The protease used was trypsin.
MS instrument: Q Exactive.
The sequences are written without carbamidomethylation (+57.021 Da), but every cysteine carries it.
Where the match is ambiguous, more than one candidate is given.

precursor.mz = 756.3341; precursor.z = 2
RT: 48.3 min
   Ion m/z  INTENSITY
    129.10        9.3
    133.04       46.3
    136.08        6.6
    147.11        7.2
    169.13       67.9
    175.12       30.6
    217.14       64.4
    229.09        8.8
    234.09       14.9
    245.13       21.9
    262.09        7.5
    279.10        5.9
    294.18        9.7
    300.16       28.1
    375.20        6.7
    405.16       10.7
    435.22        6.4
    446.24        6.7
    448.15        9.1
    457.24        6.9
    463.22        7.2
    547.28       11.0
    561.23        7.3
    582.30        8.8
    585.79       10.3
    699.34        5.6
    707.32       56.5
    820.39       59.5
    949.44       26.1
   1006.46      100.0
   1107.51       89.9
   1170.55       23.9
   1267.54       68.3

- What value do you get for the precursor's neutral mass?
  From (m/z − 1.00728) × 2 we get 1510.654 Da.

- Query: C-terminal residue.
  It is arginine (R).

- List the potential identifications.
  LMCTGEICTAAER
Conf.: secure, 99%

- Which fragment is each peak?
  y9 (1006.46); y10 (1107.51); y11 (1267.54); a2 (217.14); y7 (820.39); y6 (707.32); Imm-C(cam) (133.04); y1 (175.12); int GEI (300.16); y8 (949.44); b2 (245.13); int CT-CO (234.09); y5 (547.28); b3 (405.16); int CTGE (448.15); int CT (262.09); y3 (375.20); y4 (446.24)

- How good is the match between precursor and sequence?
  Expected m/z 756.3362; deviation -2.8 ppm.

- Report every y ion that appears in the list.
  y1, y3, y4, y5, y6, y7, y8, y9, y10 and y11.